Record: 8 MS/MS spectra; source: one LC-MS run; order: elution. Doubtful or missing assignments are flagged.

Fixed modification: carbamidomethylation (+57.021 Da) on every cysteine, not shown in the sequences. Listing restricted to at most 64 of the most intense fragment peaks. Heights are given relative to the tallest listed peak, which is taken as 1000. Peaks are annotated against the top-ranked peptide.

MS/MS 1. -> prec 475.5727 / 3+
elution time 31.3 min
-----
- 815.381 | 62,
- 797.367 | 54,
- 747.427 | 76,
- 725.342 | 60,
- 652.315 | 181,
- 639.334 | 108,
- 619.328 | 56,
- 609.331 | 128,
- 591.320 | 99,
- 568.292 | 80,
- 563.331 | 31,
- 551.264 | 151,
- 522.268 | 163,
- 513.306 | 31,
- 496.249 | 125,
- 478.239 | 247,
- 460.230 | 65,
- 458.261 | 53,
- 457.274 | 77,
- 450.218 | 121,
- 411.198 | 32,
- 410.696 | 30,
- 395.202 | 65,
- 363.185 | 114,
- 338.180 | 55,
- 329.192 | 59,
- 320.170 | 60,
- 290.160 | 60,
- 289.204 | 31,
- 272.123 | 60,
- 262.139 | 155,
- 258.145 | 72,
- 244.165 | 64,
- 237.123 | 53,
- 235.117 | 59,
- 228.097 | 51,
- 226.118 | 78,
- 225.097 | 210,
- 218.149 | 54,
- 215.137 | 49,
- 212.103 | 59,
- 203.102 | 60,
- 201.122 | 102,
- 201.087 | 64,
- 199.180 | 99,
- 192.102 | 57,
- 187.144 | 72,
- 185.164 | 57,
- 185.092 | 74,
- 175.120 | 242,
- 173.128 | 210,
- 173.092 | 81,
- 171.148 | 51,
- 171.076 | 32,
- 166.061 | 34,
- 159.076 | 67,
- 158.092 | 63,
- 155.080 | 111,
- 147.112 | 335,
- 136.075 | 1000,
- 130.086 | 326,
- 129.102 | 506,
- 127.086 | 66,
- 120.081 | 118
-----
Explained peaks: [(147.112, "y1"), (262.139, "y2"), (363.185, "y3"), (450.218, "y4"), (551.264, "y5"), (652.315, "y6"), (815.381, "y7"), (225.097, "b2"), (338.180, "b3"), (395.202, "b4"), (496.249, "b5"), (609.331, "b6"), (129.102, "y1-H2O"), (130.086, "y1-NH3"), (173.092, "y3-H2O 2+"), (797.367, "y7-H2O"), (320.170, "b3-H2O"), (478.239, "b5-H2O"), (591.320, "b6-H2O"), (159.076, "int. GT"), (173.128, "int. SL-CO"), (185.092, "int. TT-H2O"), (187.144, "int. TL-CO"), (201.122, "int. SL"), (203.102, "int. TT"), (215.137, "int. TL"), (258.145, "int. SLG"), (136.075, "Y immonium")]
Proposed peptide: HSLGTLYTTSTDK via the M+1 peak
ID confidence: very strong
Bonds covered: 11 of 12
Observed mass: 1423.696 Da (M+1 peak)
Order not fixed by the main ion series: H1-S2

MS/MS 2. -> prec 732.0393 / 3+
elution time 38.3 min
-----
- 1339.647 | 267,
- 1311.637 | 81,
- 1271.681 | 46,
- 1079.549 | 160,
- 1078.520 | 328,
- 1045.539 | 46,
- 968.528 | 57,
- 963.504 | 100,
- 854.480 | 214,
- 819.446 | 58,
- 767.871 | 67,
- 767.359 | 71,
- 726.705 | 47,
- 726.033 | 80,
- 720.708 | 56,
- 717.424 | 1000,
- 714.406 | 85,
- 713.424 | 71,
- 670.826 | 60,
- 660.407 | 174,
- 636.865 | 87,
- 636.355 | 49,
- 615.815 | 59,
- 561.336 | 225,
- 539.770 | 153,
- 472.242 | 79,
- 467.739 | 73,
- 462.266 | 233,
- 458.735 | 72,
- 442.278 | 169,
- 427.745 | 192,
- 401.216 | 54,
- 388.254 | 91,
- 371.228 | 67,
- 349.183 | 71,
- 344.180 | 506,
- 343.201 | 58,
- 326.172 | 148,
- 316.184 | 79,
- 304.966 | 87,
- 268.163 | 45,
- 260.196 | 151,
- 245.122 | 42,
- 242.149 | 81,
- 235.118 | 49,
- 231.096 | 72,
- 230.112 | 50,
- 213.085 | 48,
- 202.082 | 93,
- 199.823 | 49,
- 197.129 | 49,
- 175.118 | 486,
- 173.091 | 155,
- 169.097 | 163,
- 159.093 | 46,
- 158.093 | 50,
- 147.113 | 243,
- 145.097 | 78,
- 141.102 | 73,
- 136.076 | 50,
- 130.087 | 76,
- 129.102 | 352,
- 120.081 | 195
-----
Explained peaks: [(175.118, "y1"), (349.183, "y3"), (462.266, "y4"), (561.336, "y5"), (660.407, "y6"), (717.424, "y7"), (854.480, "y8"), (427.745, "y8 2+"), (968.528, "y9"), (615.815, "y11 2+"), (173.091, "b2"), (442.278, "b4"), (963.504, "b9"), (1078.520, "b10"), (539.770, "b10 2+"), (1339.647, "b12"), (767.359, "b14 2+"), (158.093, "y1-NH3"), (245.122, "y2-NH3"), (268.163, "b3-H2O"), (145.097, "a2"), (1311.637, "a12"), (726.033, "p-NH3 3+"), (235.118, "int. PH"), (120.081, "F immonium")]
Proposed peptide: TALRPHATDDFNHGVVLSSR via the M+1 peak
ID confidence: very strong
Bonds covered: 12 of 19
Observed mass: 2193.096 Da (M+1 peak)
Order not fixed by the main ion series: T1-A2, L3-R4, P5-D9

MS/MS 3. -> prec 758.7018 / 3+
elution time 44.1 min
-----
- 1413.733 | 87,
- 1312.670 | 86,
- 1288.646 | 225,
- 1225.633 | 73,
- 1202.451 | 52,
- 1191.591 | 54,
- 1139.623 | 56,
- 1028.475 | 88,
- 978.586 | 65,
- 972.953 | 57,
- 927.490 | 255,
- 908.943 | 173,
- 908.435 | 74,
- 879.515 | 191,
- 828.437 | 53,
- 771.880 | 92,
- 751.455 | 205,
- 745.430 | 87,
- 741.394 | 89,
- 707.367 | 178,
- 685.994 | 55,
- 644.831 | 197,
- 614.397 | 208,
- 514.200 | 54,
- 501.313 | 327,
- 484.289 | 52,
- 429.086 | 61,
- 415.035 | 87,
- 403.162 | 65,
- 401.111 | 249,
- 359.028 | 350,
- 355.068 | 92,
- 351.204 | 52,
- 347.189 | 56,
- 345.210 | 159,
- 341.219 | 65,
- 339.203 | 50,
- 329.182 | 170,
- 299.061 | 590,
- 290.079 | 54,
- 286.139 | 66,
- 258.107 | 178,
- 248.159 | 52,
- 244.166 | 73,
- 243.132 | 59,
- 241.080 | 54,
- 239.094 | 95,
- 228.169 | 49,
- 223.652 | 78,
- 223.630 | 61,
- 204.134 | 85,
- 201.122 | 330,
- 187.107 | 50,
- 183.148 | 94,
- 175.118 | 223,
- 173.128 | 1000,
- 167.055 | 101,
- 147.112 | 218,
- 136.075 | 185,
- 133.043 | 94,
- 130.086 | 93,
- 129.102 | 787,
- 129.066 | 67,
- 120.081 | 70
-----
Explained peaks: [(147.112, "y1"), (248.159, "y2"), (345.210, "y3"), (501.313, "y4"), (614.397, "y5"), (751.455, "y6"), (879.515, "y7"), (978.586, "y8"), (1225.633, "y10"), (1312.670, "y11"), (1413.733, "y12"), (707.367, "y12 2+"), (771.880, "y13 2+"), (828.437, "y14 2+"), (908.435, "y15 2+"), (972.953, "y16 2+"), (201.122, "b2"), (329.182, "b3"), (129.102, "y1-H2O"), (130.086, "y1-NH3"), (484.289, "y4-NH3"), (1028.475, "y17-NH3 2+"), (173.128, "a2"), (243.132, "int. LE"), (258.107, "int. QE"), (290.079, "int. EC"), (403.162, "int. ECL"), (133.043, "C(cam) immonium"), (908.943, "y15 2+ iso1")]
Proposed peptide: SLQECLETSSCVQHIRPTK via the M+1 peak
ID confidence: very strong
Bonds covered: 16 of 18
Observed mass: 2273.084 Da (M+1 peak)
Order not fixed by the main ion series: S1-L2, S10-C11

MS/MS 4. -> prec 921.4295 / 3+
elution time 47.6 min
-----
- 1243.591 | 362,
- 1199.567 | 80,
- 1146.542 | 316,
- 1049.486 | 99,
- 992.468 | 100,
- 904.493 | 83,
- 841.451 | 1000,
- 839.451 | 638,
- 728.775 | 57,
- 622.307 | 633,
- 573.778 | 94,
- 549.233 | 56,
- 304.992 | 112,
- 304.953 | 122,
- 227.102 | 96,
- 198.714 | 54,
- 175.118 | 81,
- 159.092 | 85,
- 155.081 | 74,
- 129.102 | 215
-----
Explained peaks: [(175.118, "y1"), (992.468, "y9"), (1146.542, "y11"), (573.778, "y11 2+"), (1243.591, "y12"), (622.307, "y12 2+"), (1049.486, "b10"), (155.081, "int. GP"), (227.102, "int. PE"), (159.092, "W immonium")]
Proposed peptide: M[Oxidation]KETIQGTGSWGPEPPGPGTTYSNPR via the M+1 peak
ID confidence: weak
Observed mass: 2761.267 Da (M+1 peak)

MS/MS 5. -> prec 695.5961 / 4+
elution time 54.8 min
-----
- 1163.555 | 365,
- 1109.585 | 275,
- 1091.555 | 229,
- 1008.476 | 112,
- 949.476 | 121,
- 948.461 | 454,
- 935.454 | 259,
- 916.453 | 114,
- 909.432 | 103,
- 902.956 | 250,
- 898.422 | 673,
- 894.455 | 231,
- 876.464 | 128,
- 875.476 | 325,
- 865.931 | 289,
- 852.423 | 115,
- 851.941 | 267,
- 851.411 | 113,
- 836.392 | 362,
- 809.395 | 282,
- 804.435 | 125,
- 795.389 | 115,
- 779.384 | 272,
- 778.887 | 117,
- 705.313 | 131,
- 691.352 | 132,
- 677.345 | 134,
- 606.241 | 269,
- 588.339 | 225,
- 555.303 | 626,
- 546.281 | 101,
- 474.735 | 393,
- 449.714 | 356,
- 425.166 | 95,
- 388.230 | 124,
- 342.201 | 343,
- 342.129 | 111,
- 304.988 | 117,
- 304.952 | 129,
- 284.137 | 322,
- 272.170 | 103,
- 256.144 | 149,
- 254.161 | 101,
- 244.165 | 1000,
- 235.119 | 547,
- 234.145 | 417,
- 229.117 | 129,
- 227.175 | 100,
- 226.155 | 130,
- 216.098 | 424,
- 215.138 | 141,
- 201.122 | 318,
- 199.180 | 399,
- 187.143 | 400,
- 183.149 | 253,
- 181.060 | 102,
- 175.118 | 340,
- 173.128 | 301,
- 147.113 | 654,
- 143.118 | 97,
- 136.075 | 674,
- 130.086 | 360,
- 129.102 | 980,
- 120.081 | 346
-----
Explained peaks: [(147.113, "y1"), (234.145, "y2"), (691.352, "y7"), (804.435, "y8"), (875.476, "y9"), (1109.585, "y11"), (555.303, "y11 2+"), (778.887, "y16 2+"), (216.098, "b2"), (909.432, "b9"), (129.102, "y1-H2O"), (130.086, "y1-NH3"), (201.122, "y4-NH3 2+"), (1091.555, "b11-H2O"), (546.281, "b11-H2O 2+"), (779.384, "y16 2+ iso1")]
Proposed peptide: SQSLPHSATVTLSGTSDPHALADSALSK via the M+1 peak
ID confidence: strong
Bonds covered: 9 of 27
Observed mass: 2778.355 Da (M+1 peak)
Order not fixed by the main ion series: S1-Q2, S3-T9, V10-L12, S13-D17, P18-H19, A22-L26

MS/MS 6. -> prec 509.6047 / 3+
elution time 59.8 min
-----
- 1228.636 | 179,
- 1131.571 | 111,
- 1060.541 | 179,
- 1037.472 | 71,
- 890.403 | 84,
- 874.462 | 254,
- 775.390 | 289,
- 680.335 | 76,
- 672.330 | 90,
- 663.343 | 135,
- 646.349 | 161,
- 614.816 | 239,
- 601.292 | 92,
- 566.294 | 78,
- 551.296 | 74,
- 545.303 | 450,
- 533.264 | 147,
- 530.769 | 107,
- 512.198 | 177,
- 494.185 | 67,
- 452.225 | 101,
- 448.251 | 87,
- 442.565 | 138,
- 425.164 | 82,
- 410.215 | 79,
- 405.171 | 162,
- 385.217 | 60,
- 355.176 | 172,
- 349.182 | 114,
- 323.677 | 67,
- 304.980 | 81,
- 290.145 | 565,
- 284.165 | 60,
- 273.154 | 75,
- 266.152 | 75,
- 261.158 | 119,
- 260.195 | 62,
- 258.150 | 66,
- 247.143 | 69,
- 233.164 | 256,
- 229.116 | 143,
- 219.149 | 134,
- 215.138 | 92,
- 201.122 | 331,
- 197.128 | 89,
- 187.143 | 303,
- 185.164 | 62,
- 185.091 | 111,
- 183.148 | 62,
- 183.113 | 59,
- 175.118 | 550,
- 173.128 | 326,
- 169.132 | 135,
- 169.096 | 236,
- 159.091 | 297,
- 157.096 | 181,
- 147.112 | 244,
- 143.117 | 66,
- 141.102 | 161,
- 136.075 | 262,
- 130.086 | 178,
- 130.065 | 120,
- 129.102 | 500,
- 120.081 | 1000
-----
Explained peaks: [(175.118, "y1"), (290.145, "y2"), (405.171, "y3"), (533.264, "y4"), (646.349, "y5"), (323.677, "y5 2+"), (775.390, "y6"), (874.462, "y7"), (1060.541, "y8"), (530.769, "y8 2+"), (1131.571, "y9"), (566.294, "y9 2+"), (1228.636, "y10"), (614.816, "y10 2+"), (410.215, "y10 3+"), (663.343, "y11 2+"), (442.565, "y11 3+"), (201.122, "b2"), (183.113, "b2-H2O"), (448.251, "b5-H2O"), (173.128, "a2"), (355.176, "int. PAW"), (452.225, "int. PPAW"), (551.296, "int. PPAWV"), (680.335, "int. PPAWVE"), (159.091, "W immonium")]
Proposed peptide: ISPPAWVELKDDR via the M+1 peak
ID confidence: very strong
Bonds covered: 11 of 12
Observed mass: 1525.792 Da (M+1 peak)
Order not fixed by the main ion series: I1-S2

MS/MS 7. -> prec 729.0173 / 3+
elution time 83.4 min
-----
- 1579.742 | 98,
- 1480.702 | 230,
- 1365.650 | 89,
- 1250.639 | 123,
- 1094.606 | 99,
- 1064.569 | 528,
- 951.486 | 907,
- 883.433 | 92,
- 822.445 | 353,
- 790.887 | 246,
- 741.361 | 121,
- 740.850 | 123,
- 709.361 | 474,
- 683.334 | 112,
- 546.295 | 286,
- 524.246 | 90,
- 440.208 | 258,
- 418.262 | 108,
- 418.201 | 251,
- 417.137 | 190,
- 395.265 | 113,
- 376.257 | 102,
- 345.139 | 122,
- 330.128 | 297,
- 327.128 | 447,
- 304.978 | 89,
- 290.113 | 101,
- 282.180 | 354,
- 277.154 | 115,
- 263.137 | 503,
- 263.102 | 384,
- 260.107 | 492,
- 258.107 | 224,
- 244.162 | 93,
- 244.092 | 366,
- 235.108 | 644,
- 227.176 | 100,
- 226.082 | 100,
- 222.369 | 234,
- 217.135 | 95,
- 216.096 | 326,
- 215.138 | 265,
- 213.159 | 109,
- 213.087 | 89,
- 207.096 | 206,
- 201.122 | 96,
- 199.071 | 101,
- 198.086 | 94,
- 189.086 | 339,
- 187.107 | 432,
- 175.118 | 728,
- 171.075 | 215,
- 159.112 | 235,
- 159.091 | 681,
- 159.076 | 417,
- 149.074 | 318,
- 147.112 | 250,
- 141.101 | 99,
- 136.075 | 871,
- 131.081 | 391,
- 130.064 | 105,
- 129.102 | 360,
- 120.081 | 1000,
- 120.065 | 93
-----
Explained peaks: [(175.118, "y1"), (418.201, "y3"), (546.295, "y4"), (709.361, "y5"), (822.445, "y6"), (951.486, "y7"), (1064.569, "y8"), (1250.639, "y9"), (1365.650, "y10"), (683.334, "y10 2+"), (1480.702, "y11"), (740.850, "y11 2+"), (1579.742, "y12"), (159.076, "b2"), (290.113, "b3"), (883.433, "b15 2+"), (131.081, "a2"), (330.128, "int. VDD"), (417.137, "int. DDW"), (136.075, "Y immonium"), (159.091, "W immonium")]
Proposed peptide: SAMQSVVDDWIELYKQDR via the M+2 peak
ID confidence: very strong
Bonds covered: 13 of 17
Observed mass: 2184.030 Da (M+2 peak)
Order not fixed by the main ion series: S1-A2, Q4-V6, Q16-D17

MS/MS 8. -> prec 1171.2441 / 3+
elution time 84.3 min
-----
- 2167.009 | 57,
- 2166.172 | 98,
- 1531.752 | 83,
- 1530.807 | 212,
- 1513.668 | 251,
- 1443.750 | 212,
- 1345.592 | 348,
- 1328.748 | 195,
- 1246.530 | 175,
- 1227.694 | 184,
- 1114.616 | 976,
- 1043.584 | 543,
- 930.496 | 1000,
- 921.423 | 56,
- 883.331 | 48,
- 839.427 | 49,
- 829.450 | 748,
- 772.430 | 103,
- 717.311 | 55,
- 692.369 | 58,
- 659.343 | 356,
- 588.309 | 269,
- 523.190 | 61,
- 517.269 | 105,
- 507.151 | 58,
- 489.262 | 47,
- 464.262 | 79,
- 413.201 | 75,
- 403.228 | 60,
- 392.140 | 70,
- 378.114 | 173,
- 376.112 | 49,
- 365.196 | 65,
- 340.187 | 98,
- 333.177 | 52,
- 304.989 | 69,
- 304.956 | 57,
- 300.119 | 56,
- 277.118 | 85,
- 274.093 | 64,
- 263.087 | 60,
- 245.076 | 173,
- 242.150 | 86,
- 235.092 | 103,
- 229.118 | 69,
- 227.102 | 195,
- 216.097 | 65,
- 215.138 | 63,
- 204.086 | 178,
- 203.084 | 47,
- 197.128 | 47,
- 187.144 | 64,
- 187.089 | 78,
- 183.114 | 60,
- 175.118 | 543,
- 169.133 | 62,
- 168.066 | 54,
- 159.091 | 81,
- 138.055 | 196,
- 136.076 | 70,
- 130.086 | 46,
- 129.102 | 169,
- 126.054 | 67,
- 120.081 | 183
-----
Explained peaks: [(175.118, "y1"), (403.228, "y3"), (517.269, "y4"), (588.309, "y5"), (659.343, "y6"), (772.430, "y7"), (829.450, "y8"), (930.496, "y9"), (1043.584, "y10"), (1114.616, "y11"), (1227.694, "y12"), (1328.748, "y13"), (1530.807, "y15"), (263.087, "b2"), (378.114, "b3"), (507.151, "b4"), (1246.530, "b10"), (1345.592, "b11"), (1513.668, "b13"), (245.076, "b2-H2O"), (235.092, "a2"), (169.133, "int. VP-CO"), (187.144, "int. TI-CO"), (197.128, "int. VP"), (215.138, "int. TI"), (216.097, "int. QS"), (227.102, "int. PE"), (229.118, "int. EV"), (242.150, "int. LQ"), (277.118, "int. EF"), (340.187, "int. PEL"), (464.262, "int. VNIH"), (120.081, "F immonium")]
Proposed peptide: MMDEFEVNIHVPAPELQSDTIAITGLAANLDR via the M+1 peak
ID confidence: very strong
Bonds covered: 19 of 31
Observed mass: 3510.710 Da (M+1 peak)
Order not fixed by the main ion series: F5-H10, P12-A13, P14-Q17, S18-D19, L30-D31

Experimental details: Source organism: Mus musculus. Recorded for this sample: material: male germ cells; fraction: fraction 3. Proteins were subjected to digestion with trypsin. The measurements used Q Exactive HF as the mass spectrometer and HCD for fragmentation.